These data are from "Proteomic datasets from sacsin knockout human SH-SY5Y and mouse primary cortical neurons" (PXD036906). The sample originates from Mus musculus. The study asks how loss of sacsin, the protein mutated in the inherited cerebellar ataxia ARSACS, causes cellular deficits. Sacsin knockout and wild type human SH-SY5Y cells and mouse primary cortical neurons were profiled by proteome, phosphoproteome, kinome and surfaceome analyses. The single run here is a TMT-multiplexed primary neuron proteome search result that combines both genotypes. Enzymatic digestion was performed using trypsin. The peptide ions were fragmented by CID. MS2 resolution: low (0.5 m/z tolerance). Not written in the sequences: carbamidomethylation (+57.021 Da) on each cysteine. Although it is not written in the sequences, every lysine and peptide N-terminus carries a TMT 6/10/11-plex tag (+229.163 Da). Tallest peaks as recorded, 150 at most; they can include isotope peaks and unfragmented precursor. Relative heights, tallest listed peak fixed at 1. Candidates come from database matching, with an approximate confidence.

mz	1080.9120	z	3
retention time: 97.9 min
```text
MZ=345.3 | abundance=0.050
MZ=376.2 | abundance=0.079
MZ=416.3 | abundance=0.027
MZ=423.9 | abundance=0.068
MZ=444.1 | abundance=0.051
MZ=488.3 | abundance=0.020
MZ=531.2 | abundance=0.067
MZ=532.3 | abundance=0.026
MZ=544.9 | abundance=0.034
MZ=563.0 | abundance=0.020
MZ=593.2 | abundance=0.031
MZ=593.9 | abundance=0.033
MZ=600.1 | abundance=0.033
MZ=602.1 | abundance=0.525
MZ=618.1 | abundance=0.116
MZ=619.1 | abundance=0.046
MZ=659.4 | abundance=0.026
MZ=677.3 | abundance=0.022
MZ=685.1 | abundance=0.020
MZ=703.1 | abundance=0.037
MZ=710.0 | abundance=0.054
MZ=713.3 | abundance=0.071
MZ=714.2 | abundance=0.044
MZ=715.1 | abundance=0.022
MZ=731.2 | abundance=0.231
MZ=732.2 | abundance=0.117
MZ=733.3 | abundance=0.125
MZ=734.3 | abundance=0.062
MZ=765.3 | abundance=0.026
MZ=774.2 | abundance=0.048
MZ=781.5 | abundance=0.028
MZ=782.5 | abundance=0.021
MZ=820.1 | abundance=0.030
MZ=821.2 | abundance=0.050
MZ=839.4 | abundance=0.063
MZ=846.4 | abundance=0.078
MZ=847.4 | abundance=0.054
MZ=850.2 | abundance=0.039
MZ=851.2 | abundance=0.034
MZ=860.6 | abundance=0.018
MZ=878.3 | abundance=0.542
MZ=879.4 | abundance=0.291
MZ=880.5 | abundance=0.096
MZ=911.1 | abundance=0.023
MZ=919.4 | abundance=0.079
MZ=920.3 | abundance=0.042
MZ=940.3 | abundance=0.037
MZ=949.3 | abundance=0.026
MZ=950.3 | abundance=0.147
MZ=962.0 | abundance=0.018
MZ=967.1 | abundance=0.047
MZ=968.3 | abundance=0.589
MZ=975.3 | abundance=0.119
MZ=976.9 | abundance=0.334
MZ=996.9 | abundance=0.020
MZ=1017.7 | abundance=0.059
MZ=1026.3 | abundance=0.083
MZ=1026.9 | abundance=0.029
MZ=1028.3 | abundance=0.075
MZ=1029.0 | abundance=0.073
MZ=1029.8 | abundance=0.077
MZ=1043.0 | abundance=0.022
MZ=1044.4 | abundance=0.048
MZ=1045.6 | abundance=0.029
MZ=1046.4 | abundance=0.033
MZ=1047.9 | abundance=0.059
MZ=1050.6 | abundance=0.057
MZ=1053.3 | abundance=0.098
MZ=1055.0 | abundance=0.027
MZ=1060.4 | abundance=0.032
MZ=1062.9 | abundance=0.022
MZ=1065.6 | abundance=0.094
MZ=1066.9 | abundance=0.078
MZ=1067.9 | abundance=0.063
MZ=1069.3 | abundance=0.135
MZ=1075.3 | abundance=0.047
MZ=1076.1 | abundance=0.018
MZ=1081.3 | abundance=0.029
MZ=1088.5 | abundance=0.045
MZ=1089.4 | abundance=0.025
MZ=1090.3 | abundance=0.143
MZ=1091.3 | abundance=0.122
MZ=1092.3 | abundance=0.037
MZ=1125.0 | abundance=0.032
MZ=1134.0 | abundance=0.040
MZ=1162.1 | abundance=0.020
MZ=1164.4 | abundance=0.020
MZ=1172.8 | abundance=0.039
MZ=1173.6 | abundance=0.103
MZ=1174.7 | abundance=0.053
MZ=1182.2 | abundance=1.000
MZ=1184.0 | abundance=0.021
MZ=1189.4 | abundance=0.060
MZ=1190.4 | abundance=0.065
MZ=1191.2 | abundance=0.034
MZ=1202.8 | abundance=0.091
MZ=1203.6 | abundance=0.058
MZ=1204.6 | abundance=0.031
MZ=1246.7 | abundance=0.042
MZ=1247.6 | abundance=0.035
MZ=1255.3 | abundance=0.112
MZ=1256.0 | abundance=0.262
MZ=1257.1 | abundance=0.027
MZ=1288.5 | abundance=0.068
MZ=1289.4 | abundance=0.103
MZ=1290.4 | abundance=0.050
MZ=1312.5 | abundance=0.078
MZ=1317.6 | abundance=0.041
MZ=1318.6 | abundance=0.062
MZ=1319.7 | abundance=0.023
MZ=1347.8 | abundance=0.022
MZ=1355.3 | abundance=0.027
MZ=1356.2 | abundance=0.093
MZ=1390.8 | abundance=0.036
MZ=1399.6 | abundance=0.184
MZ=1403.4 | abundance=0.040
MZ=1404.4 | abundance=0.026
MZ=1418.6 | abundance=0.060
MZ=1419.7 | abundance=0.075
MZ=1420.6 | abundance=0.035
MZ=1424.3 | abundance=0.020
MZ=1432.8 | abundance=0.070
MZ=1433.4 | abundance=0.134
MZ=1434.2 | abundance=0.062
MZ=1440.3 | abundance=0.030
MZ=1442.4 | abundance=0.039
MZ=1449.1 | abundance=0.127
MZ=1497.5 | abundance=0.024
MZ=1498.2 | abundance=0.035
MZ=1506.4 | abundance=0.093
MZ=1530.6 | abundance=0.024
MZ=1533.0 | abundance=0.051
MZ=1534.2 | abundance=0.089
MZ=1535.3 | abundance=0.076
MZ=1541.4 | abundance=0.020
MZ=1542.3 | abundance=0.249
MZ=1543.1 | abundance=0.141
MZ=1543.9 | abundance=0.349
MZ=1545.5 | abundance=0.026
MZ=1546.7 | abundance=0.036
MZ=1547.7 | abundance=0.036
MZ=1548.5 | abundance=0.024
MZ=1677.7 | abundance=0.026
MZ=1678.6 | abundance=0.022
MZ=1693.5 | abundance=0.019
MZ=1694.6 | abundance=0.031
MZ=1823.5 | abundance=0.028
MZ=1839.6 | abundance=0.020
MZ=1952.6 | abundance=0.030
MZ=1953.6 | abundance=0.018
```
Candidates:
  DVSSLFPDVVN(deam)CMQTDNLELKK - fair
  DVSSLFPDVVNCMQTDNLELKK via the M+1 peak - speculative
Either deamidation, or the instrument picked a heavier isotope.
Protein: AP-2 complex subunit beta (Ap2b1, Q9DBG3); Precursor neutral mass: 3239.714 Da
Peak identities, taking the likeliest candidate:
ion	m/z
y_1	376.2
y_2	733.3
y_3	846.4
y_5	1088.5
y_6	1202.8
y_6++	602.1
y_7	1317.6
y_8	1418.6
y_9	1546.7
y_10	1677.7
y_11++	919.4
y_12++	976.9
y_13++	1026.3
y_16++	1182.2
y_17++	1256.0
y_19++	1356.2
y_20++	1399.6
y_21++	1449.1
b_2	444.1
b_3	531.2
b_4	618.1
b_5	731.2
b_6	878.3
b_8	1090.3
b_9	1189.4
b_10	1288.5
b_11	1403.4
b_13	1694.6
b_21++	1433.4
b_4-H2O	600.1
y_12-H2O++ or y_12-NH3++	968.3
b_7 or y_4	975.3
b_3 isotope	532.3
b_4 isotope	619.1
b_5 isotope	732.2
y_2 isotope	734.3
y_3 isotope	847.4
b_6 isotope	879.4
y_5 isotope	1089.4
b_8 isotope	1091.3
y_6 isotope	1203.6
b_11 isotope	1404.4
y_9 isotope	1547.7
y_10 isotope	1678.6